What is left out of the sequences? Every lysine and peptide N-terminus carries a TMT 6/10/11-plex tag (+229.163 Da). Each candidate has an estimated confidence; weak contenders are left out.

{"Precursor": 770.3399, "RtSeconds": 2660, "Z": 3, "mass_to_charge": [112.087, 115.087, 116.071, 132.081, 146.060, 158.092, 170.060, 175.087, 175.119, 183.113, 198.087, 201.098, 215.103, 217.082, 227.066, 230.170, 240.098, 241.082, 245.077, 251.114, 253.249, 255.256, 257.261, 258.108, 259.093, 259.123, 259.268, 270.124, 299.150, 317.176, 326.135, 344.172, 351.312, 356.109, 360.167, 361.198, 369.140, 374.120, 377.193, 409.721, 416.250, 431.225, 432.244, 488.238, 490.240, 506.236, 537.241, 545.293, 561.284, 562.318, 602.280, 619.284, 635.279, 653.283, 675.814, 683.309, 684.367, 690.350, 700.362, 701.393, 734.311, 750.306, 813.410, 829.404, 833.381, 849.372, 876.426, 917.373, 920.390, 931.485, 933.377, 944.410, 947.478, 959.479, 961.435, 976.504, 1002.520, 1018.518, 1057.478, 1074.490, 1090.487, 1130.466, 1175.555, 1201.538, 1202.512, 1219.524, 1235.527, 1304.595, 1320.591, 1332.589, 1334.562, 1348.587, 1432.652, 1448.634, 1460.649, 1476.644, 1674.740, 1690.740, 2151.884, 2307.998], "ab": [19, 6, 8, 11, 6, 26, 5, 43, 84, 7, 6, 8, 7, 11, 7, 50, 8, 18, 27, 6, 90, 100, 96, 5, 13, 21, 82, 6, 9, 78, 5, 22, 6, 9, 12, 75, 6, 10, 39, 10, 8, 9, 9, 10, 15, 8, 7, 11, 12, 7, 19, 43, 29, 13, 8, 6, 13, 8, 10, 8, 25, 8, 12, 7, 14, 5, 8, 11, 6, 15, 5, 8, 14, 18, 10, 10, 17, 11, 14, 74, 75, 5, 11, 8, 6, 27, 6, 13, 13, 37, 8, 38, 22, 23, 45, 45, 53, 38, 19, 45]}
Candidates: unassigned

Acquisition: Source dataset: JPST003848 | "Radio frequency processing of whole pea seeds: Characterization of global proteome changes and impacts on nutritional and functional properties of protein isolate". This sample is of Lathyrus oleraceus subsp. oleraceus origin. The sample: material: seed protein isolate. Protease: trypsin. Acquisition was done on Q Exactive.